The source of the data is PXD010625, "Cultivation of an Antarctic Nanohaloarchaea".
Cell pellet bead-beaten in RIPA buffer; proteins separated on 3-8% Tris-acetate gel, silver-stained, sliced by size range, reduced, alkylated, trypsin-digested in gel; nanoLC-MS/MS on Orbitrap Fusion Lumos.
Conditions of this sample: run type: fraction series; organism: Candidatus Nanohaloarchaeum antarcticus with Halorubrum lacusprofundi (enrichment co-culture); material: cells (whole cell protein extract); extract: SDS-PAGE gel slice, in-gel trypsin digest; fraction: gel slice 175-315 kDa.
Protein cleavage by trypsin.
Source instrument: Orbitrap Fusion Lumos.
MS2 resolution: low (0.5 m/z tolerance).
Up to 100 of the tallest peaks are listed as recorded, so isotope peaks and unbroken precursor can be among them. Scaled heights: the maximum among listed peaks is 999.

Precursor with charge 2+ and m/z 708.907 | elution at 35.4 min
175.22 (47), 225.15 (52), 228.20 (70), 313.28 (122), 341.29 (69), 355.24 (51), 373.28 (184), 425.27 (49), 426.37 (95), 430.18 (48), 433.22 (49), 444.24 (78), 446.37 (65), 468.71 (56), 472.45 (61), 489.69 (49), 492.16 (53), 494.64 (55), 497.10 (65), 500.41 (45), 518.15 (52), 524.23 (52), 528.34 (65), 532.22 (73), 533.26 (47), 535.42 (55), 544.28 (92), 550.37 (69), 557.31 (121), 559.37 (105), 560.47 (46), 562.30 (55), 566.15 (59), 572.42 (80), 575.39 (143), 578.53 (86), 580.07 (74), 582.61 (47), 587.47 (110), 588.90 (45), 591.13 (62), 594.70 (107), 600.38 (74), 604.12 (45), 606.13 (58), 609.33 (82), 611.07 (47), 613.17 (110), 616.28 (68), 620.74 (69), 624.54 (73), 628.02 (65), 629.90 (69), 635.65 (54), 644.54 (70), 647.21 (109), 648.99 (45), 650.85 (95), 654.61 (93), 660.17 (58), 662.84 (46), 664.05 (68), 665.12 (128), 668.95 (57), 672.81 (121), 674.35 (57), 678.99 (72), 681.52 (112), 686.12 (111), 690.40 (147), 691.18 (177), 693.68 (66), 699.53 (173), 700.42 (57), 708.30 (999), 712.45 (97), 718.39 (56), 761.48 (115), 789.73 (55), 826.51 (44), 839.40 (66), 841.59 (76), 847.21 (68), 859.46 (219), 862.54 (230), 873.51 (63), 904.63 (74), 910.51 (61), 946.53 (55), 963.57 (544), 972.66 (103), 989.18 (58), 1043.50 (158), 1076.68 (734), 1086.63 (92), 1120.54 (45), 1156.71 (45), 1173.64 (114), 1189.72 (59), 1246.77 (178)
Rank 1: AVGILTTSDLISAR, probability 99%
Modifications: none | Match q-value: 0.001 | Measured neutral mass: 1415.799 Da | Residues the ladder does not order: A1-V2, I11-A13
Assigned peaks: 1076.68 is y(10) | 963.57 is y(9) | 862.54 is y(8) | 1246.77 is y(12) | 313.28 is a(4) | 761.48 is y(7) | 559.37 is y(5) | 426.37 is a(5) | 228.20 is b(3) | 341.29 is b(4) | 446.37 is y(4) | 1189.72 is y(11) | 674.35 is y(6) | 946.53 is y(9)-NH3 | 175.22 is y(1) | 560.47 is y(5) isotope